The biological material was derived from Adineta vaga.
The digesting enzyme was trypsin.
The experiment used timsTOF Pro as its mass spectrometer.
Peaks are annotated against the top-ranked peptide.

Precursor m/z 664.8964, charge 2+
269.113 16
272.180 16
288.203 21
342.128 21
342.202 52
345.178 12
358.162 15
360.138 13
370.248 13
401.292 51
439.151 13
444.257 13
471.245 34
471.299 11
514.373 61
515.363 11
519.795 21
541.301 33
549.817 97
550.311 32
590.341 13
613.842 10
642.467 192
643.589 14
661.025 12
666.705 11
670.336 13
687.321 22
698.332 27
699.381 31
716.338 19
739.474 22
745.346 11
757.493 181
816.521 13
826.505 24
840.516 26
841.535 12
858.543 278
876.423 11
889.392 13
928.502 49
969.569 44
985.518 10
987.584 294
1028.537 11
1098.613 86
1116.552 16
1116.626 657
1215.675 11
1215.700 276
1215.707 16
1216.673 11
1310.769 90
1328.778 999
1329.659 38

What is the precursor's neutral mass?
1327.778 Da, calculated as (m/z − 1.00728) × 2.

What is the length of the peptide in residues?
The peptide is 11 residues long.

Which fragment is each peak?
- 288.203: y2
- 342.128: int. EET-H2O
- 342.202: b3
- 345.178: int. TDK
- 358.162: int. VEE
- 360.138: int. EET
- 370.248: y6-H2O++
- 401.292: y3
- 471.245: b4
- 514.373: y4
- 549.817: y9-H2O++
- 550.311: y9-NH3++
- 642.467: y5
- 687.321: b6
- 757.493: y6
- 858.543: y7
- 928.502: b8
- 969.569: y8-H2O
- 987.584: y8
- 1098.613: y9-H2O
- 1116.626: y9
- 1215.700: y10
- 1328.778: prec

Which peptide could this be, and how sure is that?
LVEETDKLILR (very strong)

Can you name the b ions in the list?
b3, b4, b6 and b8.

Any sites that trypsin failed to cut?
The enzyme failed to cut after K7, giving a count of 1.

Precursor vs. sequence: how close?
+5.4 ppm, based on a calculated m/z of 664.8928.